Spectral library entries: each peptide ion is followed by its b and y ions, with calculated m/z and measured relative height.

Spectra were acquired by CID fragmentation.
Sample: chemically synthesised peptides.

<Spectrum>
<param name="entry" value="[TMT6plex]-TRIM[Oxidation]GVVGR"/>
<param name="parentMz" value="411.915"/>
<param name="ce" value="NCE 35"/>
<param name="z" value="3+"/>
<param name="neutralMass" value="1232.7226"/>
<peak_mz>487.2987 530.3127 331.2179 501.8020 452.2678 244.1530 175.1190 430.2773 374.2229 232.1404 215.6423 634.3341 300.7052 317.6707 747.4385 903.5283 600.4031</peak_mz>
<y>100.0 91.8 68.4 55.1 34.7 30.6 21.4 18.4 14.3 13.3 12.2 8.2 7.1 4.1 3.1 3.1 2.0</y>
<ann>"y5" "b8^2" "b1" "b7^2" "b6^2" "y5^2" "y1" "y4" "b4^2" "y2" "y4^2" "y6" "b3^2" "y6^2" "b4" "b6" "b3"</ann>
</Spectrum>

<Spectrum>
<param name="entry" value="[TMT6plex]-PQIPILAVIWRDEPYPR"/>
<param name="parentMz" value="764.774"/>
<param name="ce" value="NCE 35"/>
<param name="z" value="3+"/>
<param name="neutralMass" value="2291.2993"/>
<peak_mz>881.0167 532.2878 816.4954 661.3304 1011.0747 862.9778 568.3656 1059.6011 455.2816 778.5024 962.6236 1061.6920 891.5865 919.5198 776.3574 929.5430 983.5491 1174.7761 272.1717 616.3146 665.4184 701.3673 435.2350 559.7725 932.4584</peak_mz>
<y>100.0 79.0 64.0 44.0 25.0 21.0 18.0 12.0 11.0 11.0 7.0 7.0 5.0 5.0 4.0 4.0 4.0 4.0 3.0 2.0 2.0 2.0 1.0 1.0 1.0</y>
<ann>"b13^2" "y4" "b12^2" "y5" "b15^2" "y14^2" "b3" "b16^2" "b2" "b5" "b7" "b8" "b6" "y15^2" "y6" "b14^2" "y16^2" "b9" "y2" "y9^2" "b4" "y11^2" "y3" "y8^2" "y7"</ann>
</Spectrum>

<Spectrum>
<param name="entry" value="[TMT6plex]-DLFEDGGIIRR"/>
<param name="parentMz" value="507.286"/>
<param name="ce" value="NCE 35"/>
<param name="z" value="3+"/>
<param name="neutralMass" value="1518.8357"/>
<peak_mz>336.2192 849.4192 393.7327 673.3693 734.3922 345.1971 175.1190 458.2812 605.3496 588.3302 444.3041 531.7881 671.4311 963.4621 279.1977 307.7085 614.4097</peak_mz>
<y>100.0 34.0 30.0 19.0 14.0 12.0 8.0 8.0 8.0 7.0 4.0 2.0 2.0 2.0 1.0 1.0 1.0</y>
<ann>"y6^2" "b5" "y7^2" "b10^2" "b4" "b1" "y1" "b2" "b3" "y10^2" "y3" "y9^2" "y6" "b7" "y4^2" "y5^2" "y5"</ann>
</Spectrum>

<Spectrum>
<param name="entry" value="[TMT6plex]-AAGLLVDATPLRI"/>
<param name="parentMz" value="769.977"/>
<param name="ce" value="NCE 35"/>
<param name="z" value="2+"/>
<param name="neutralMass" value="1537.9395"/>
<peak_mz>670.4246 869.5294 655.4340 542.3500 704.4297 1041.6141 997.6041 1238.7467 1167.7096 754.5024 429.2659 884.5200 940.5665 785.4516 498.3398 301.2073 372.2444 599.3875 1110.6881 619.8770</peak_mz>
<y>100.0 95.0 24.0 19.0 17.0 17.0 15.0 15.0 13.0 10.0 8.0 8.0 8.0 7.0 6.0 5.0 4.0 4.0 2.0 1.0</y>
<ann>"y6" "b7" "b5" "b4" "b12^2" "b9" "y9" "y12" "y11" "b6" "b3" "y8" "b8" "y7" "y4" "b1" "b2" "y5" "y10" "y12^2"</ann>
</Spectrum>

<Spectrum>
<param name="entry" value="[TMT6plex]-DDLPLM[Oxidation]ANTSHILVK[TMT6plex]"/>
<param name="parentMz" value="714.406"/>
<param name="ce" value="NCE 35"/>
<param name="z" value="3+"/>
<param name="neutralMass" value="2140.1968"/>
<peak_mz>588.4282 701.5123 833.9372 376.2757 475.3441 777.3952 720.8531 460.2241 883.4714 573.3082 841.4973 679.8868 838.5712 419.7892 783.4450 784.9552 925.6032 670.3609 930.4804 1303.6401</peak_mz>
<y>100.0 40.9 40.9 36.4 36.4 31.8 27.3 22.7 22.7 18.2 18.2 13.6 13.6 9.1 9.1 9.1 9.1 4.5 4.5 4.5</y>
<ann>"y3" "y4" "b13^2" "y1" "y2" "b12^2" "b11^2" "b2" "b14^2" "b3" "y13^2" "y10^2" "y5" "y5^2" "b5" "y12^2" "y6" "b4" "b6" "b10"</ann>
</Spectrum>

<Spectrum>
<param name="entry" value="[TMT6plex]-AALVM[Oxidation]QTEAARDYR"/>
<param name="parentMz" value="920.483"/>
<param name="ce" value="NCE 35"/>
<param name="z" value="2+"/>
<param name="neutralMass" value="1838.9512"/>
<peak_mz>1502.7834 338.1823 880.4272 751.3846 1089.5812 859.4909 584.3969 1665.8468 453.2092 833.4270 1387.7565 372.2444 485.3285 734.8643 1109.5334 301.2073 680.3475 731.4323 770.3828 960.5386 981.4749</peak_mz>
<y>100.0 89.0 60.0 17.0 11.0 7.0 5.0 5.0 4.0 4.0 4.0 2.0 2.0 2.0 2.0 1.0 1.0 1.0 1.0 1.0 1.0</y>
<ann>"b12" "y2" "y7" "y6" "b8" "b6" "b4" "b13" "y3" "b13^2" "b11" "b2" "b3" "y12^2" "y9" "b1" "y5" "b5" "y13^2" "b7" "y8"</ann>
</Spectrum>

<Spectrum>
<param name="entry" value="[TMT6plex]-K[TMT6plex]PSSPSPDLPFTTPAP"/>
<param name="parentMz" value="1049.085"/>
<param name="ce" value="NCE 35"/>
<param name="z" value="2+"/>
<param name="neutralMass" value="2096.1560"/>
<peak_mz>991.5536 907.5087 1367.7935 1254.7095 627.8583 684.4809 806.4610 856.9848 587.4281 843.4611 730.3770 1814.0100 732.9268 858.5449 1611.9147 956.0350 1510.7424 1712.9624 385.2082 771.5129 955.5977 958.4880 1239.6256 1326.6576 1464.8462</peak_mz>
<y>100.0 63.0 51.0 33.0 32.0 28.0 27.0 20.0 19.0 18.0 15.0 13.0 9.0 9.0 7.0 6.0 6.0 4.0 2.0 2.0 2.0 2.0 2.0 1.0 1.0</y>
<ann>"b15^2" "b13^2" "b9" "b8" "b8^2" "b2" "b11^2" "b12^2" "b1" "y8" "y7" "b13" "b10^2" "b4" "b11" "b14^2" "y15" "b12" "y4" "b3" "b5" "y9" "y12" "y13" "b10"</ann>
</Spectrum>

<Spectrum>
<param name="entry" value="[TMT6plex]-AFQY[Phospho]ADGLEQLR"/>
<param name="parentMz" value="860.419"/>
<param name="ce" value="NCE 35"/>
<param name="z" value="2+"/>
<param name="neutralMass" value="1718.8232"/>
<peak_mz>715.4097 1005.4280 819.3640 1304.5762 1419.6304 1175.5336 416.2616 448.2757 301.2073 545.3042 576.3343 1545.7188 830.4366 890.4011 901.4738 1144.5034 1062.4495 1432.6348 288.2030 658.3882 710.3188</peak_mz>
<y>100.0 84.0 11.0 11.0 11.0 10.0 8.0 7.0 6.0 6.0 6.0 6.0 5.0 5.0 5.0 5.0 4.0 3.0 2.0 2.0 1.0</y>
<ann>"y6" "b6" "b4" "b9" "y11" "b8" "y3" "b2" "b1" "y4" "b3" "b11" "y7" "b5" "y8" "y9" "b7" "b10" "y2" "y5" "y11^2"</ann>
</Spectrum>

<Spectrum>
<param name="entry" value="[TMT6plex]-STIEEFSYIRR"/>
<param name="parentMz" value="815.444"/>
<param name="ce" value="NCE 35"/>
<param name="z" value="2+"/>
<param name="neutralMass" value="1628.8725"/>
<peak_mz>1455.7681 728.3877 789.4192 660.3766 970.5105 841.4679 1299.6670 1186.5829 418.2499 531.3340 936.4876 1023.5196 317.2022 657.3461 694.3995 1099.5531 606.8222</peak_mz>
<y>100.0 68.9 48.9 40.0 22.2 20.0 17.8 11.1 8.9 8.9 8.9 8.9 4.4 4.4 4.4 4.4 2.2</y>
<ann>"b10" "b10^2" "b5" "b4" "y7" "y6" "b9" "b8" "b2" "b3" "b6" "b7" "b1" "y10^2" "y5" "y8" "y9^2"</ann>
</Spectrum>

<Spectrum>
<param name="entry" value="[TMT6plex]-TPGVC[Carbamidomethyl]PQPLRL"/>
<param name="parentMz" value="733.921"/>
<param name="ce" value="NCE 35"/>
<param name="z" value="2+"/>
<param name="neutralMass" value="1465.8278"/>
<peak_mz>1136.6245 331.2179 969.5025 668.3738 883.4818 568.8159 723.4512 744.3912 584.3605 498.3398 485.2921 1039.5717 982.5502 288.2030 1179.6394</peak_mz>
<y>100.0 31.0 20.0 16.0 14.0 12.0 12.0 10.0 9.0 8.0 4.0 4.0 3.0 2.0 2.0</y>
<ann>"y10" "b1" "b7" "b10^2" "y7" "y10^2" "y6" "b5" "b4" "y4" "b3" "y9" "y8" "y2" "b9"</ann>
</Spectrum>

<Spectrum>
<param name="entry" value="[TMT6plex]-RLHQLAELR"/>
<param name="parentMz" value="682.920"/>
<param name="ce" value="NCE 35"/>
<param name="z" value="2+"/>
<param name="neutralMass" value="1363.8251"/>
<peak_mz>1077.6366 288.2030 539.3220 1190.7207 979.5684 595.8640 386.2713 866.4843 474.8007 948.5941 439.2821 636.4143 382.7401 490.2878 729.4254 764.4729 877.5569 488.2827 601.3668 417.2456 499.3554 244.6450</peak_mz>
<y>100.0 60.0 27.0 23.0 22.0 19.0 12.0 12.0 8.0 6.0 5.0 5.0 4.0 4.0 4.0 4.0 4.0 3.0 3.0 2.0 2.0 1.0</y>
<ann>"b7" "y2" "b7^2" "b8" "y8" "b8^2" "b1" "y7" "b6^2" "b6" "b5^2" "b3" "b4^2" "y8^2" "y6" "b4" "b5" "y4" "y5" "y3" "b2" "y4^2"</ann>
</Spectrum>

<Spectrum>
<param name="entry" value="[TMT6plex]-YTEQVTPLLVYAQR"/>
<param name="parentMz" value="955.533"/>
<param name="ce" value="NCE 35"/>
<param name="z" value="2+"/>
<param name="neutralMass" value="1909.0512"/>
<peak_mz>751.3824 850.4508 1060.6150 623.3238 1287.7419 1159.6833 1517.8323 1373.7878 393.2336 1274.7194 1416.7845 1161.6353 636.3464 959.5673 537.2780 494.2812 749.4304 1735.9468 374.2146 1536.8511 759.4197 862.5145 1607.8882 530.8111 1048.5513 303.1775 644.3746 708.8959</peak_mz>
<y>100.0 86.5 78.7 58.4 55.1 47.2 44.9 30.3 28.1 27.0 25.9 23.6 20.2 18.0 16.9 15.7 13.5 10.1 7.9 6.7 5.6 5.6 5.6 4.5 3.4 2.2 2.2 2.2</y>
<ann>"b4" "b5" "y9" "b3" "y11" "y10" "y13" "b10" "b1" "b9" "y12" "b8" "y5" "y8" "y4" "b2" "y6" "b13" "y3" "b11" "y13^2" "y7" "b12" "y9^2" "b7" "y2" "y11^2" "y12^2"</ann>
</Spectrum>

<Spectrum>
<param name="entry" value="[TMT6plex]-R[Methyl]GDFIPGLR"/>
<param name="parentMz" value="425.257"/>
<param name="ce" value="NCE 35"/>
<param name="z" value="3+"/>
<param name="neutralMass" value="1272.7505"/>
<peak_mz>286.6713 702.4297 442.2773 493.7847 360.2055 550.3267 288.2030 416.7476 175.1190 221.6423 409.2320 345.2245 351.7185 465.2740 555.3613 832.4879 986.5621 173.1159 200.6471 719.4038</peak_mz>
<y>100.0 21.0 20.0 17.0 12.0 11.0 9.0 9.0 6.0 6.0 3.0 2.0 2.0 2.0 2.0 2.0 2.0 1.0 1.0 1.0</y>
<ann>"b3^2" "y6" "y4" "b7^2" "b4^2" "b8^2" "y2" "b5^2" "y1" "y4^2" "y7^2" "y3" "y6^2" "b6^2" "y5" "b5" "b7" "y3^2" "b1^2" "b4"</ann>
</Spectrum>

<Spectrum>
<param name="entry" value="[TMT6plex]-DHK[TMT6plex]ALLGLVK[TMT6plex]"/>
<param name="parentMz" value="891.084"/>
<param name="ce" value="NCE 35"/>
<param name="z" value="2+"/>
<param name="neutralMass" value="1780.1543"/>
<peak_mz>718.9895 645.4497 376.2757 1405.8932 942.6549 1136.7192 1306.8247 758.5338 1436.9717 839.5140 1023.6351 475.3441 871.6178 703.4502 910.5511 345.1971 597.3740 650.4600 588.4282 653.9160 1193.7407 1299.9128 482.2561 568.8632</peak_mz>
<y>100.0 18.0 16.0 13.0 11.0 11.0 11.0 10.0 10.0 9.0 9.0 7.0 7.0 6.0 6.0 5.0 5.0 5.0 4.0 4.0 4.0 3.0 2.0 1.0</y>
<ann>"y9^2" "y4" "y1" "b9" "y7" "b6" "b8" "y5" "y9" "b3" "b5" "y2" "y6" "b9^2" "b4" "b1" "b7^2" "y8^2" "y3" "b8^2" "b7" "y8" "b2" "b6^2"</ann>
</Spectrum>